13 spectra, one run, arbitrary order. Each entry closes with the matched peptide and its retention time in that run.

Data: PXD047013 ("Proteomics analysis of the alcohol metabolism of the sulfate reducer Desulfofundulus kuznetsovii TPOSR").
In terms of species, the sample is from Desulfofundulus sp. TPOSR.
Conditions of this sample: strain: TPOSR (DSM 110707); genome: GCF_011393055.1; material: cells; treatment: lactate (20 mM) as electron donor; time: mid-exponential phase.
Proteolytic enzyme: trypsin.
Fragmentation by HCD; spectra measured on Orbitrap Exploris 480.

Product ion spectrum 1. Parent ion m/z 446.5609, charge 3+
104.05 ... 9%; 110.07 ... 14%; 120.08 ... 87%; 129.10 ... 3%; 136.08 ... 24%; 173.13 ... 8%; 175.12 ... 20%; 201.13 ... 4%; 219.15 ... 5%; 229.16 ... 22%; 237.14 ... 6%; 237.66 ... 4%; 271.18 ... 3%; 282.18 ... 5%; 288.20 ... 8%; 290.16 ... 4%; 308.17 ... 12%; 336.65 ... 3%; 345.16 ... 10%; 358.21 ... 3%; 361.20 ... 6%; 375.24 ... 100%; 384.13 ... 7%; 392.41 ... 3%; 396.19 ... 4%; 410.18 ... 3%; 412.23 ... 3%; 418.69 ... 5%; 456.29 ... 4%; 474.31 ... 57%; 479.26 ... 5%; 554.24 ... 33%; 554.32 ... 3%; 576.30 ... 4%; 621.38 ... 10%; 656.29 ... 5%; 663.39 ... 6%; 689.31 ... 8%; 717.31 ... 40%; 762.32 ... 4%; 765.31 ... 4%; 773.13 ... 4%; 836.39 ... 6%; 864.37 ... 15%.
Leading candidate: AVHMDYFVSIR
ID confidence: 99%
Runners-up: -
Ion assignments:
375.24: y3
120.08: imm. F
474.31: y4
717.31: b6
554.24: b5
136.08: imm. Y
175.12: y1
864.37: b7
110.07: imm. H
308.17: b3
621.38: y5
104.05: imm. M
288.20: y2
689.31: a6
173.13: internal SI-28
384.13: internal HMD
237.14: internal VH
290.16: b3-18
456.29: y4-18
201.13: internal SI
237.66: y4(2+)
271.18: y2-17
358.21: y3-17
RT (min): 29.7

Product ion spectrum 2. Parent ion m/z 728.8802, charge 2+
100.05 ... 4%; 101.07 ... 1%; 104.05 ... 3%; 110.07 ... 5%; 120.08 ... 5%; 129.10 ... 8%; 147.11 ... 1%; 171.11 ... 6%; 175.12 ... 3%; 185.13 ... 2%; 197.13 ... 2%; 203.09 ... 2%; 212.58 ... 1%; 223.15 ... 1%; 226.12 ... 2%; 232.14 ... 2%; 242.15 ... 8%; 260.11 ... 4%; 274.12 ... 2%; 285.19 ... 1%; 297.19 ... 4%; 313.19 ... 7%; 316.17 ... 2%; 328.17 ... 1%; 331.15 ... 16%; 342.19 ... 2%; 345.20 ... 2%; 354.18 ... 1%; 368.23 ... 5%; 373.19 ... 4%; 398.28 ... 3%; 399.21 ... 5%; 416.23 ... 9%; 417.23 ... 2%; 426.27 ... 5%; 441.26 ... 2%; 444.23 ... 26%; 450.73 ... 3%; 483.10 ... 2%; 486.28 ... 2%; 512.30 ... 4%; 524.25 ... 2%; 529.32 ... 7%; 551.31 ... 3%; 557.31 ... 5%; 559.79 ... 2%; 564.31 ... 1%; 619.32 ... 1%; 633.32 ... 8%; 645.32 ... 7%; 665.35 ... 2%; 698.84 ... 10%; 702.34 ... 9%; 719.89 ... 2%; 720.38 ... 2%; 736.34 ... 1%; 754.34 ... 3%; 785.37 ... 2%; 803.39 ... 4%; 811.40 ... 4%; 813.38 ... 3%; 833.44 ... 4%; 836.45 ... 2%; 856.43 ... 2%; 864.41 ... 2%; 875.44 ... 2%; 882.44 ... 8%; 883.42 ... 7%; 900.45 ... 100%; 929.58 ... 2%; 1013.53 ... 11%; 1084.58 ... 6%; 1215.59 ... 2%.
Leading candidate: LGAMAIPTGPGNTEK
ID confidence: 99%
Runners-up: -
Ion assignments:
900.45: y9
444.23: b5
331.15: internal GAMA
1013.53: y10
702.34: y7
416.23: a5
882.44: y9-18
242.15: b3
129.10: y1-18
883.42: y9-17
645.32: y6
529.32: a6
171.11: b2
557.31: b6
260.11: internal GAM
373.19: b4
803.39: y8
450.73: y9(2+)
104.05: imm. M
203.09: internal AM
345.20: a4
524.25: internal PTGPGN
274.12: internal AMA
147.11: y1
RT (min): 24.4

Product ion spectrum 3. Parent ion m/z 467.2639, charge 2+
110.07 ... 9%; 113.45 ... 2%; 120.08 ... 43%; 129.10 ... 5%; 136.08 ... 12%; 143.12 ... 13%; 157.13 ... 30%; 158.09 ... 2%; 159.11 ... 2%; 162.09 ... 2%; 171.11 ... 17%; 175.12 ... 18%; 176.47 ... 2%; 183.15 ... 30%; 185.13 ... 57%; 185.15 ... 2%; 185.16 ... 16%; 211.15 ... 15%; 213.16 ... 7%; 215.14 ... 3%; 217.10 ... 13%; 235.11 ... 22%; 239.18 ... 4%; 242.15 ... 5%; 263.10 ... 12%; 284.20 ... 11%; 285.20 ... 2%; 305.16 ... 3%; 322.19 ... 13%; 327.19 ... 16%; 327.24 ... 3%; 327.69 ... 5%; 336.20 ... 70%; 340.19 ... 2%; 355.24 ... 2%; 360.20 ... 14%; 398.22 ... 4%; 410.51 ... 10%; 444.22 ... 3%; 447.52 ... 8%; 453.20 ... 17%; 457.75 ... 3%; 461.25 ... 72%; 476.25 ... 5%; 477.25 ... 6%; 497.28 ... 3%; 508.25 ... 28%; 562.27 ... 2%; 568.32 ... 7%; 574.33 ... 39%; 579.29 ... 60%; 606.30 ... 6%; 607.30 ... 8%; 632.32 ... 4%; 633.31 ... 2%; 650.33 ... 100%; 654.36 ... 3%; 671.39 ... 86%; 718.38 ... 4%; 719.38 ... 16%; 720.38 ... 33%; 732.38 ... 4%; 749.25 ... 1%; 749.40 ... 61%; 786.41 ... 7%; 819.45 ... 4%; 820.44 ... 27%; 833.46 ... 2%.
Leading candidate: LAVAAGEFR
ID confidence: 99%
Runners-up: -
Ion assignments:
650.33: y6
749.40: y7
579.29: y5
185.13: b2
120.08: imm. F
157.13: a2
508.25: y4
820.44: y8
175.12: y1
171.11: internal AV
322.19: y2
143.12: internal AV-28
284.20: b3
242.15: internal AVA
632.32: y6-18
732.38: y7-17
305.16: y2-17
355.24: b4
158.09: y1-17
562.27: y5-17
Probable co-eluting peptide: FDPLTGQR, 2+, precursor 467.24. Ions: b2 263.10, y3 360.20, y4 461.25, y5 574.33, y6 671.39, y7 786.41
RT (min): 22.6

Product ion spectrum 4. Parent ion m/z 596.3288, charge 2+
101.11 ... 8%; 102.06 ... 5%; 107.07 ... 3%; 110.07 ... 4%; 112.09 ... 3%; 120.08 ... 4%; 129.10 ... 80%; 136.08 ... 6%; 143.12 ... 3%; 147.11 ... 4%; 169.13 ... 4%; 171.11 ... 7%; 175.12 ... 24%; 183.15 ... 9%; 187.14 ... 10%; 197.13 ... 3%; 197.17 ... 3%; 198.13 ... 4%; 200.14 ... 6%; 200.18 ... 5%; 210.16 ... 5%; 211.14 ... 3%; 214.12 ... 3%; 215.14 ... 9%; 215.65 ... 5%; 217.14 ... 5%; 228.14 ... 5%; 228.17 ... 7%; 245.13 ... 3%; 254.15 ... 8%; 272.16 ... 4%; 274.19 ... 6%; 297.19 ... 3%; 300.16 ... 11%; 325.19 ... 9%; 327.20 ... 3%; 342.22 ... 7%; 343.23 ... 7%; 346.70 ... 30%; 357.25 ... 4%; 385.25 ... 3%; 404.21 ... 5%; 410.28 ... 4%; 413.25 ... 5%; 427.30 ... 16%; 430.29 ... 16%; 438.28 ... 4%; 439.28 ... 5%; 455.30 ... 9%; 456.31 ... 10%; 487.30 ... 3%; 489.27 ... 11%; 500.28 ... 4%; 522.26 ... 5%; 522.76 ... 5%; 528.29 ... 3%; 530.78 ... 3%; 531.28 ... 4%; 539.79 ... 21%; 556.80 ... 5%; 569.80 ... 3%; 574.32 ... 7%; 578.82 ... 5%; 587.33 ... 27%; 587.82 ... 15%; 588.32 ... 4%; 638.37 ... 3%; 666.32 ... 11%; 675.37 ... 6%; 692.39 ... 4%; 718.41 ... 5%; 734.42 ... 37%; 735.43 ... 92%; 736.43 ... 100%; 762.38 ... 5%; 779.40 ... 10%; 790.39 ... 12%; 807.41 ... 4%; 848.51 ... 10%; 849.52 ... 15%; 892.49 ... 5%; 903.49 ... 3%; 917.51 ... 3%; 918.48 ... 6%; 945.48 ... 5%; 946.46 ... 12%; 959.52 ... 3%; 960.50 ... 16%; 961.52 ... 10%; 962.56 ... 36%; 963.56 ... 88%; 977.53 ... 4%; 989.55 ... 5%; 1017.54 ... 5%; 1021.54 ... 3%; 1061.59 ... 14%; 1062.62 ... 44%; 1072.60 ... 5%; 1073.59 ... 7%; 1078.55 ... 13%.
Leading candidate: LTGLDFDRVR
ID confidence: 99%
Runners-up: -
Ion assignments:
346.70: y5(2+)
587.33: p-18(2+)
175.12: y1
539.79: y9(2+)
960.50: y8-17
430.29: y3
587.82: p-17(2+)
790.39: y6-17
489.27: y8(2+)
187.14: a2
215.14: b2
254.15: b3-18
675.37: y5-17
918.48: b8
274.19: y2
989.55: a9
1017.54: b9
762.38: b7
404.21: y6(2+)
692.39: y5
272.16: b3
977.53: y8
807.41: y6
120.08: imm. F
500.28: b5
357.25: a4
531.28: y9-17(2+)
528.29: y4-17
903.49: y7-17
530.78: y9-18(2+)
385.25: b4
197.13: b2-18
959.52: y8-18
112.09: imm. R-17
Probable co-eluting peptide: IGELITTGEMK, 2+, precursor 596.32. Ions: y1 147.11, b2 171.11, b3 300.16, y6 666.32, y7 779.40, y8 892.49, y9 1021.54, y10 1078.55
RT (min): 25.6

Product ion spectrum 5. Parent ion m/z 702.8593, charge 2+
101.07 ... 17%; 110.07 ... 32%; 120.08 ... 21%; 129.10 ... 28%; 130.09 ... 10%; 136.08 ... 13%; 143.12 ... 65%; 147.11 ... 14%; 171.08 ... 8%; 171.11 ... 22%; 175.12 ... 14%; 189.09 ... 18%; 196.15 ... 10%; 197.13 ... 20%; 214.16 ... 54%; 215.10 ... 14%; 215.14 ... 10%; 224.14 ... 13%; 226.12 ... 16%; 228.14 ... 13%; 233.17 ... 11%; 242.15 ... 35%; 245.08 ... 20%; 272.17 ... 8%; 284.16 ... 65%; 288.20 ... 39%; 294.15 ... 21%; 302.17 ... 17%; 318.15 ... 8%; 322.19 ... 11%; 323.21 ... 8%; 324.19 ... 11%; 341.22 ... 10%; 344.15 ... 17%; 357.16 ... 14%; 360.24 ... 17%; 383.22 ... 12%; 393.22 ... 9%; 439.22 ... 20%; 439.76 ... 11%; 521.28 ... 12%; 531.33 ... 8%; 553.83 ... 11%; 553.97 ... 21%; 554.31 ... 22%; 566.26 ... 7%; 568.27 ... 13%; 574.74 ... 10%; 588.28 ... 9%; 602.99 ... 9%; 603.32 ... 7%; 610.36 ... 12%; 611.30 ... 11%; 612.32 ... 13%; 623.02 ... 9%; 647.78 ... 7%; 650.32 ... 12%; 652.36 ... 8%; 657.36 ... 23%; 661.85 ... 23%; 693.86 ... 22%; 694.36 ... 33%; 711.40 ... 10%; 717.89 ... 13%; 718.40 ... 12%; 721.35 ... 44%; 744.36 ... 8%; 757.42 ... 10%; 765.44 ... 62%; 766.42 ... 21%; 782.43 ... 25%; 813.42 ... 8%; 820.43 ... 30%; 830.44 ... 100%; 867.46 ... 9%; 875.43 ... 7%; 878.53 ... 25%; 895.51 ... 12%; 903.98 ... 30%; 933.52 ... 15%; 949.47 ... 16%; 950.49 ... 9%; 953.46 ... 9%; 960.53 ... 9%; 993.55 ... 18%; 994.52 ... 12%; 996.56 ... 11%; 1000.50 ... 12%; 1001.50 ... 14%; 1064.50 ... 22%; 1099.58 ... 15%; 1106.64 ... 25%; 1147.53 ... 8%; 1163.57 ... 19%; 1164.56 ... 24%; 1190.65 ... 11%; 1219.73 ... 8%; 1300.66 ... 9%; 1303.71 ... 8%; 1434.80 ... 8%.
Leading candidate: QLVDEVAEQVM[+15.9949]K
ID confidence: 99%
Runners-up: -
Ion assignments:
214.16: a2
721.35: y6
242.15: b2
694.36: p-17(2+)
820.43: y7
129.10: y1-18
1164.56: y10 13C
657.36: y6-64
1064.50: y9
693.86: p-18(2+)
294.15: y2
439.22: b4-17
1163.57: y10
101.07: a1
344.15: internal VDE
949.47: y8
1001.50: y9-64 13C
147.11: y1
224.14: b2-18
568.27: b5-17
1000.50: y9-64
521.28: y4
650.32: y5
324.19: b3-17
341.22: b3
130.09: y1-17
393.22: y3
323.21: b3-18
Probable co-eluting peptide: GLM[+15.9949]TTVHSYTNDQQILDLPHKDLR, 4+, precursor 703.61. Ions: b2 171.11, y1 175.12, y2 288.20, b3 318.15, y6 765.44, y7 878.53, y8 993.55, y9 1106.64
RT (min): 26.6

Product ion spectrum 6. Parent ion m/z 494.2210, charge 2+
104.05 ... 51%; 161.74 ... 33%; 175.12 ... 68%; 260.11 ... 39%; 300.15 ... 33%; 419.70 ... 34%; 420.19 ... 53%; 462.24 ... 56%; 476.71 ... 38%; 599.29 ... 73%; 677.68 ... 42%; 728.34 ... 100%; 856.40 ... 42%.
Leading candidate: MQEHATDR
ID confidence: 99%
Runners-up: -
Ion assignments:
728.34: y6
599.29: y5
175.12: y1
462.24: y4
420.19: y7-17(2+)
104.05: imm. M
856.40: y7
260.11: b2
419.70: y7-18(2+)
300.15: y5(2+)
RT (min): 6.8

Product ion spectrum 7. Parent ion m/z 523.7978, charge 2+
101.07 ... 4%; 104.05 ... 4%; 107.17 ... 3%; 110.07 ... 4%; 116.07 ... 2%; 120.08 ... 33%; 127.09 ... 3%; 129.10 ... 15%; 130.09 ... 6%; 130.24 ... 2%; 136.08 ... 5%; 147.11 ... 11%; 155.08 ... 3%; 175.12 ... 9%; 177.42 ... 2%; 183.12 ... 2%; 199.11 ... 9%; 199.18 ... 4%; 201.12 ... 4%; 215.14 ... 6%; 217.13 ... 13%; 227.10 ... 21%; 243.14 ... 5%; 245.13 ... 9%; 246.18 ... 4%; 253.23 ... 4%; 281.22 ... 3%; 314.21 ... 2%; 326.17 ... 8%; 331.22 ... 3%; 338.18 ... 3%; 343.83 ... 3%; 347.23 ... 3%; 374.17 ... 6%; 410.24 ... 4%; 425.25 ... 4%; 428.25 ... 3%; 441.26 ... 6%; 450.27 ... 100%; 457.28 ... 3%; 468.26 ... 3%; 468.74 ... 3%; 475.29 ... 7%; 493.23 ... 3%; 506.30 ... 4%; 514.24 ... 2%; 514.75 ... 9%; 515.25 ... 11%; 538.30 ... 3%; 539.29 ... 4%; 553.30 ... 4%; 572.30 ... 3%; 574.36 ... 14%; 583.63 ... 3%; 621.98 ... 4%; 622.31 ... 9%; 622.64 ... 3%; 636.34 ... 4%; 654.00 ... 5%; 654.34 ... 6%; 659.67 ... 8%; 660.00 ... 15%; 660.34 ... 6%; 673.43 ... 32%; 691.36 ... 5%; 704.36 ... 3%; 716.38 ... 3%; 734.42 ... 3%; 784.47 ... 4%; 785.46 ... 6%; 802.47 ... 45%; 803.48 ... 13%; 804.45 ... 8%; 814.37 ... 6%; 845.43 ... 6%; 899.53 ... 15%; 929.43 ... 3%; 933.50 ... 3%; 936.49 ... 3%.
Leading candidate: FPEVVQTVK
ID confidence: 90%
Runners-up: -
Ion assignments:
450.27: y8(2+)
802.47: y7
120.08: imm. F
673.43: y6
227.10: internal PE
129.10: y1-18
899.53: y8
574.36: y5
217.13: a2
147.11: y1
199.11: internal PE-28
245.13: b2
326.17: internal PEV
475.29: y4
441.26: y8-18(2+)
130.09: y1-17
374.17: b3
201.12: internal TV
246.18: y2
553.30: internal PEVVQ
101.07: imm. Q
347.23: y3
428.25: internal VVQT
572.30: b5
457.28: y4-18
183.12: internal TV-18
RT (min): 23.6

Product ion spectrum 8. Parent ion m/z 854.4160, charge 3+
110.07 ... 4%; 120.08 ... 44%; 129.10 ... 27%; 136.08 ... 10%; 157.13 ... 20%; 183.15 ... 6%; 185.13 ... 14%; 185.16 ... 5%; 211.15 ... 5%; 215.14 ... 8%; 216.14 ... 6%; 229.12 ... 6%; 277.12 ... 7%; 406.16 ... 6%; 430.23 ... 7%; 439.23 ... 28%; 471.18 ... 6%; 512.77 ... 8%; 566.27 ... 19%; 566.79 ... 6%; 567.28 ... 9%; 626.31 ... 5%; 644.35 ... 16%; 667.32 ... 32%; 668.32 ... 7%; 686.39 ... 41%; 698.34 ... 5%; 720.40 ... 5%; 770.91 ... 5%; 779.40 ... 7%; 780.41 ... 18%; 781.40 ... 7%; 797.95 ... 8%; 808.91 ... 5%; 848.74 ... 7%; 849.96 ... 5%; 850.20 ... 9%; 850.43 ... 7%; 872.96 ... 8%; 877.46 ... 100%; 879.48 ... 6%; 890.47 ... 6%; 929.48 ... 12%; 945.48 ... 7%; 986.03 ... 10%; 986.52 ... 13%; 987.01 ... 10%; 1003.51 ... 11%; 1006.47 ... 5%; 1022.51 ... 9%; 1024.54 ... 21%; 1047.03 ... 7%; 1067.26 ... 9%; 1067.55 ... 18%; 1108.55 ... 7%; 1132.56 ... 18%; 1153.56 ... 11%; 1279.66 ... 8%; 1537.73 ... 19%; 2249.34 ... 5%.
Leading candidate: AIIVEHGPGEEFEEFPLTGNYGR
ID confidence: 99%
Runners-up: -
Ion assignments:
877.46: y8
120.08: imm. F
667.32: y6
439.23: y8(2+)
1024.54: y9
157.13: a2
566.27: y5
1537.73: b14
780.41: y7
1132.56: b11
185.13: b2
1003.51: b10
1153.56: y10
136.08: imm. Y
1279.66: b12
215.14: internal LT
512.77: y9(2+)
430.23: y8-18(2+)
277.12: internal EF
848.74: p-17(3+)
406.16: internal EEF
183.15: internal PL-28
566.79: b11(2+)
229.12: internal VE
720.40: b7
211.15: internal PL
110.07: imm. H
RT (min): 34.8

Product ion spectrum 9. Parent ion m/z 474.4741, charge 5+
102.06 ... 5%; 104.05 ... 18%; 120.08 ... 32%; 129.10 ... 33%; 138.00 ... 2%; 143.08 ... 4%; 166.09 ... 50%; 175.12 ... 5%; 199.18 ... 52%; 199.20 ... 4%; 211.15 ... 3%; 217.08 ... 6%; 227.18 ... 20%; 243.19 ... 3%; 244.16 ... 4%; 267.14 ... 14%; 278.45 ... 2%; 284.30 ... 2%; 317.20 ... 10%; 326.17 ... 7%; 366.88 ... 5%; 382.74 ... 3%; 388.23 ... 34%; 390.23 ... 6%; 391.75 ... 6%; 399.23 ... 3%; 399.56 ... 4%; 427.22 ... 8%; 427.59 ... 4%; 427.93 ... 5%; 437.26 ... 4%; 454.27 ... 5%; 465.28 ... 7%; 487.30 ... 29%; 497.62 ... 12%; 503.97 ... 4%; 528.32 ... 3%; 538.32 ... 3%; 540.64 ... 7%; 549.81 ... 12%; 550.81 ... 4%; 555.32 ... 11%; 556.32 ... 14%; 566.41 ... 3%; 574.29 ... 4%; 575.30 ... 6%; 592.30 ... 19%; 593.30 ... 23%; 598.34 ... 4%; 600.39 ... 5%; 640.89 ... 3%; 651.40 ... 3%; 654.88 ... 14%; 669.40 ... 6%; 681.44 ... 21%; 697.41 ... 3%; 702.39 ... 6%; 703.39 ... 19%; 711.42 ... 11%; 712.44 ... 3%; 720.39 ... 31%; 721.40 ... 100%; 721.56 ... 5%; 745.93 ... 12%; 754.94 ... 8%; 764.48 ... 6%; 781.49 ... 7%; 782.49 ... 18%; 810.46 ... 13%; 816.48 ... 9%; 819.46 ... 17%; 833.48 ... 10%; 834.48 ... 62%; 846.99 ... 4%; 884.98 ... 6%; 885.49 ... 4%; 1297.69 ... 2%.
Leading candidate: KVNIVVHGHNPLLSEMIVAAAR
ID confidence: 99%
Runners-up: -
Ion assignments:
388.23: y4
487.30: y5
104.05: imm. M
819.46: b15(2+)
654.88: b12(2+)
810.46: b15-18(2+)
745.93: b14-18(2+)
549.81: b10(2+)
711.42: b13(2+)
317.20: y3
754.94: b14(2+)
884.98: b16(2+)
102.06: imm. E
175.12: y1
366.88: b10(3+)
600.39: y6
399.56: b11(3+) 13C
598.34: b11(2+)
244.16: y5(2+)
211.15: b2-17
399.23: b11(3+)
RT (min): 30.9

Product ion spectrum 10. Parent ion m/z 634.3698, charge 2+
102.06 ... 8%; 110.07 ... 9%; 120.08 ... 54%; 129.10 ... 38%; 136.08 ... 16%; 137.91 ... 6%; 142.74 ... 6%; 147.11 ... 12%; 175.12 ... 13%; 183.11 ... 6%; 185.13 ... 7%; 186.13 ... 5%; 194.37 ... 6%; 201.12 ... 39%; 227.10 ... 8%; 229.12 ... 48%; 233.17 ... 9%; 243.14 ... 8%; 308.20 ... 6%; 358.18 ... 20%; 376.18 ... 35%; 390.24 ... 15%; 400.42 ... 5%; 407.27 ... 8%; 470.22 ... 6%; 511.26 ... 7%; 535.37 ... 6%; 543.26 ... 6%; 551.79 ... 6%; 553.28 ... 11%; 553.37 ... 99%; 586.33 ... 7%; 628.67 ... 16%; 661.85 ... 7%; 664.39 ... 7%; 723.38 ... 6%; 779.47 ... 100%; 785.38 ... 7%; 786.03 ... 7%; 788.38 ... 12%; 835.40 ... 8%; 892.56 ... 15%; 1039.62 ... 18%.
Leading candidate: EVFLPEPPLVK
ID confidence: 99%
Runners-up: -
Ion assignments:
779.47: y7
553.37: y5
120.08: imm. F
229.12: b2
201.12: a2
129.10: y1-18
376.18: b3
358.18: b3-18
1039.62: y9
892.56: y8
390.24: y7(2+)
147.11: y1
102.06: a1
407.27: internal PPLV
227.10: internal PE
586.33: b5
308.20: internal PPL
RT (min): 34.2

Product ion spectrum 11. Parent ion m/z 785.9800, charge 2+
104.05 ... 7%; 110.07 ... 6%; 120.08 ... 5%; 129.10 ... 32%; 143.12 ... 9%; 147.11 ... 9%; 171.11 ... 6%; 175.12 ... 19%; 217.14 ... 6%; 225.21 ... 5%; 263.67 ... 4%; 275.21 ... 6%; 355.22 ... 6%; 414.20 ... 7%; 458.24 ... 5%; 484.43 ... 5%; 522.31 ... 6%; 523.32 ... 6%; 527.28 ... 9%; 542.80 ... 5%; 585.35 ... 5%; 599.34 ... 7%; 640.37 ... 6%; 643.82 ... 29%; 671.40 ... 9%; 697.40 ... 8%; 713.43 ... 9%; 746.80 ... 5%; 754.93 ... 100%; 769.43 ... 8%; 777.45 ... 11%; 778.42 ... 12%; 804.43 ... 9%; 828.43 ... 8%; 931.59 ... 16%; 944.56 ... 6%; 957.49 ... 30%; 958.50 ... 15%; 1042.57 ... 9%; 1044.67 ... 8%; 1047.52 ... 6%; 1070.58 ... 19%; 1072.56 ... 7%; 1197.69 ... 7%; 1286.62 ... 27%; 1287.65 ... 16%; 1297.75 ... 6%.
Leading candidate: GIENLIHHIGIVKK
ID confidence: 99%
Runners-up: -
Ion assignments:
129.10: y1-18
931.59: y8
777.45: p-17(2+)
147.11: y1
143.12: a2
527.28: b5
1044.67: y9
599.34: b11(2+)
414.20: b4
1197.69: b11
640.37: b6
110.07: imm. H
275.21: y2
171.11: b2
542.80: b10(2+)
RT (min): 26.5

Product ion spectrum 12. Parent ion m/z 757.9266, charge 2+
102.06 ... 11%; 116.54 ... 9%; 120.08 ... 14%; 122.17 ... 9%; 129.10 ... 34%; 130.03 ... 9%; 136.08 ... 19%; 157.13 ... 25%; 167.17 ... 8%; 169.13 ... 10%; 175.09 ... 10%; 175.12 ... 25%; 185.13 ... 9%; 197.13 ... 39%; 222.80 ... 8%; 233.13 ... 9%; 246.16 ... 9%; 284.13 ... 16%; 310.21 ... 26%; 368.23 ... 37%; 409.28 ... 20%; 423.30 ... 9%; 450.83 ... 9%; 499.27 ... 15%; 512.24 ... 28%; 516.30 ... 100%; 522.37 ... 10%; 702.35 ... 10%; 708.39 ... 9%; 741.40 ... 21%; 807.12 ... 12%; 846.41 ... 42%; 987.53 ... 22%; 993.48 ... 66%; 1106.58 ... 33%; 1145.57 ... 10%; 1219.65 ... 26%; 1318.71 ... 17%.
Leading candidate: VPVLLFSGGEPLMR
ID confidence: 99%
Runners-up: -
Ion assignments:
516.30: y4
993.48: y9
846.41: y8
197.13: b2
1106.58: y10
310.21: internal PVL
1219.65: y11
175.12: y1
409.28: b4
1318.71: y12
284.13: internal GEP
499.27: y4-17
120.08: imm. F
102.06: imm. E
522.37: b5
169.13: a2
702.35: y6
708.39: y13(2+)
423.30: internal PVLL
RT (min): 41.3

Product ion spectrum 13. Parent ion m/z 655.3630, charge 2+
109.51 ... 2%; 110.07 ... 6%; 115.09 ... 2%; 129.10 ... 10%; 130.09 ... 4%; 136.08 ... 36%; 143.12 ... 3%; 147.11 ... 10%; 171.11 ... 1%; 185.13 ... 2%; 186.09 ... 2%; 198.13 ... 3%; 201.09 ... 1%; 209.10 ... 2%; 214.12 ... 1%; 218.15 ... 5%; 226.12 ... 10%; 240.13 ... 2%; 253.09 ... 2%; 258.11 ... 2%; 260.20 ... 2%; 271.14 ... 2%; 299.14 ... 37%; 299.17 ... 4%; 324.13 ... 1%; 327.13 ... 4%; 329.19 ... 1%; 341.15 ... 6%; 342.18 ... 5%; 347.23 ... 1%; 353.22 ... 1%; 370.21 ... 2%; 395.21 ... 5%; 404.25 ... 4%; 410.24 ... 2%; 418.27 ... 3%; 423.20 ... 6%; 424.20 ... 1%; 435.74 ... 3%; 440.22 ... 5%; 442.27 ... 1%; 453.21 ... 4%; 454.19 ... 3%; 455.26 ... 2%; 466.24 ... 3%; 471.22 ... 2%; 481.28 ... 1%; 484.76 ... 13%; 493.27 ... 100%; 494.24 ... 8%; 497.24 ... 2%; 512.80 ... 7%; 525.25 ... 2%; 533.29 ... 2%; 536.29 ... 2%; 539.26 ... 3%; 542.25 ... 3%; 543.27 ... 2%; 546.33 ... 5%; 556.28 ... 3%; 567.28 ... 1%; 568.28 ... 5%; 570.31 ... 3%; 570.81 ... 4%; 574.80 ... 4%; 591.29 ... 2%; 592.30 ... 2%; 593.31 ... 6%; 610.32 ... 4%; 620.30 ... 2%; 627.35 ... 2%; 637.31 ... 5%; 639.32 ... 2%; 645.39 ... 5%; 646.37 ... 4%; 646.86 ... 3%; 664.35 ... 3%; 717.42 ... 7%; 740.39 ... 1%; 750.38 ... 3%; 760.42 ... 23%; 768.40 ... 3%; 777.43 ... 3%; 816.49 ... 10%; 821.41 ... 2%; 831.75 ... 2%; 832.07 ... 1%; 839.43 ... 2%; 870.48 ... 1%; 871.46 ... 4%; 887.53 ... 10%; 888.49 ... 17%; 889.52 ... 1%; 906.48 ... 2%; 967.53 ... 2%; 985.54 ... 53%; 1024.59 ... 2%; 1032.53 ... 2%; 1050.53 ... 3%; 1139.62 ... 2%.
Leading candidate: GLDHAVALEGSLK
ID confidence: 99%
Runners-up: -
Ion assignments:
147.11: y1
887.53: y9
129.10: y1-18
816.49: y8
494.24: b5
717.42: y7
512.80: y10(2+)
593.31: b6
110.07: imm. H
423.20: b4
395.21: a4
130.09: y1-17
404.25: y4
143.12: a2
664.35: b7
1050.53: b11
570.31: y11(2+)
777.43: b8
1032.53: b11-18
906.48: b9
260.20: y2
533.29: y5
1024.59: y10
1139.62: y11
171.11: b2
347.23: y3
Probable co-eluting peptide: YYPQDVQSIAK, 2+, precursor 656.34. Ions: y2 218.15, b2 327.13, y4 418.27, y5 546.33, y6 645.39, y7 760.42, y9 985.54
RT (min): 22.8